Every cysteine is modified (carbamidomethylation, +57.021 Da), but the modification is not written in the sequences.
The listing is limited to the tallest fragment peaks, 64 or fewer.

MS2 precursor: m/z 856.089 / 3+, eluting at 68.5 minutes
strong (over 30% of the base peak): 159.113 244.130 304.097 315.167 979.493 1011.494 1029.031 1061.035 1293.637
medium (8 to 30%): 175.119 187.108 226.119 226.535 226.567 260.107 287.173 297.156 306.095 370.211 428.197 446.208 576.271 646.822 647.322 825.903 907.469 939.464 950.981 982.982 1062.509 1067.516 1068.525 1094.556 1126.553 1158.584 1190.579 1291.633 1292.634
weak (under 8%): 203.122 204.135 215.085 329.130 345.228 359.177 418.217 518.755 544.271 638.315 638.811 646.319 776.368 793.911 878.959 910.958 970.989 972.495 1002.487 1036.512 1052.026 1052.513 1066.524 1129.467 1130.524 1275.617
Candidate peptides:
1. SVGAMVGSGGIVAITDDRCM[Oxidation]VEVAR	99%
Formula: C104H180N32O37S3 | Share of listed intensity explained: 71% | Precursor neutral mass: 2565.245 Da
Assigned peaks: y19(2+) 1011.494, y19-CH4SO(2+) 979.493, a2 159.113, y20-CH4SO(2+) 1029.031, b3 244.130, y20(2+) 1061.035, b4 315.167, y21-CH4SO(2+) 1094.556, b4-H2O 297.156, b2 187.108, y21(2+) 1126.553, y18(2+) 982.982, b3-H2O 226.119, y23-CH4SO(2+) 1158.584, b5-H2O 428.197, y23(2+) 1190.579, GAM internal 260.107, y18-CH4SO(2+) 950.981, y17(2+) 939.464, y17-CH4SO(2+) 907.469, y5(2+) 287.173, y1 175.119, b5 446.208, y9(2+) 576.271, y14(2+) 825.903, y9-CH4SO(2+) 544.271, y19-H2O(2+) 1002.487, y13(2+) 776.368, y16(2+) 910.958, y16-CH4SO(2+) 878.959, y3 345.228, y8(2+) 518.755, y20-NH3(2+) 1052.513, y20-H2O(2+) 1052.026, VGAM internal 359.177, a5 418.217, y8 1036.512

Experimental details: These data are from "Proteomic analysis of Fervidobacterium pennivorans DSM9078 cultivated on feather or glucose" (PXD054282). Sample source (organism): Fervidobacterium pennivorans DSM 9078. The sample: strain: DSM 9078; genome: CP003260. The proteins were cleaved with trypsin. Mass spectrometer used: Orbitrap Exploris 480.